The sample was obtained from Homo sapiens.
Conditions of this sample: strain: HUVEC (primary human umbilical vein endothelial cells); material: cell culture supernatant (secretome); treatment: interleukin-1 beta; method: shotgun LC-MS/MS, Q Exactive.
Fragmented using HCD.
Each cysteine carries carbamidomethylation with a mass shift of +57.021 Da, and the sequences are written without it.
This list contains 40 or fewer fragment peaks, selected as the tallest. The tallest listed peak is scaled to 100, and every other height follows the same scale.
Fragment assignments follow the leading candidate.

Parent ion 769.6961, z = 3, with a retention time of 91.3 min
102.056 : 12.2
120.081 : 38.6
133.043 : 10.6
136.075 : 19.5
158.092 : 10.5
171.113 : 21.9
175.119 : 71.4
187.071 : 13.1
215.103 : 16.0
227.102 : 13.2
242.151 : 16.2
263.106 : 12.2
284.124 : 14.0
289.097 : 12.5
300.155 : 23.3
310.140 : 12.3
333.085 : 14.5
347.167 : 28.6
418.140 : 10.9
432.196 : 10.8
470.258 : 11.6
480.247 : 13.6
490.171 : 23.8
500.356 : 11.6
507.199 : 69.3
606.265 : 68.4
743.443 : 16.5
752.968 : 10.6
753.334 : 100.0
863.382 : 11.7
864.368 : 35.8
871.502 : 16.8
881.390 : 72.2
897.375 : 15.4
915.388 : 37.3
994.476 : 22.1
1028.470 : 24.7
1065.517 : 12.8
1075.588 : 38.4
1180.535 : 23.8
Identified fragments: 175.119 [y1 +R] | 347.167 [y3 +GD] | 507.199 [y4 +C] | 606.265 [y5 +V] | 753.334 [y6 +F] | 881.390 [y7 +Q] | 994.476 [y8 +L] | 1065.517 [y9 +A] | 1180.535 [y10 +D] | 284.124 [b3 +GPE] | 915.388 [b9] | 1028.470 [b10 +L] | 158.092 [y1-NH3] | 490.171 [y4-NH3] | 863.382 [y7-H2O] | 864.368 [y7-NH3] | 432.196 [y7-H2O++] | 480.247 [b5-H2O] | 897.375 [b9-H2O] | 187.071 [int(DA)] | 215.103 [int(VD)] | 227.102 [int(PE)] | 242.151 [int(LQ)] | 289.097 [int(CGA)] | 300.155 [int(DAL)] | 333.085 [int(CGD)] | 418.140 [int(CGAE)] | 102.056 [immonium E] | 120.081 [immonium F] | 133.043 [immonium C(cam)]
Best candidate: GPETLCGAELVDALQFVCGDR [very high, 99%]
Mods: only the fixed ones | Formula: C97H155N27O34S2 | Calculated monoisotopic mass: 2306.0671 Da | Precursor error: -0.3 ppm | Species: Homo sapiens | Observed mass: 2306.066 Da